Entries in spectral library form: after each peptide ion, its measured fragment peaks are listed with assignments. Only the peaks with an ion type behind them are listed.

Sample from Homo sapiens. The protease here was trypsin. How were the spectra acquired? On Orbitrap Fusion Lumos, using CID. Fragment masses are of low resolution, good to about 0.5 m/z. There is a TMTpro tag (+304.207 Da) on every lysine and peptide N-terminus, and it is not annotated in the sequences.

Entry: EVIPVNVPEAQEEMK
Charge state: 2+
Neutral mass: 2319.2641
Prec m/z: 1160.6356
434.27:312 "b1+"
451.38:177 "y1+"
533.36:430 "b2+"
534.34:153 "b2+ iso1"
646.47:999 "b3+"
647.45:338 "b3+ iso1"
842.61:172 "b5+"
956.56:171 "b6+"
1039.49:150 "y6+"
1055.72:556 "b7+"
1265.62:826 "y8+"
1478.65:118 "y10+"
1674.87:632 "y12+"
Reliability: 99%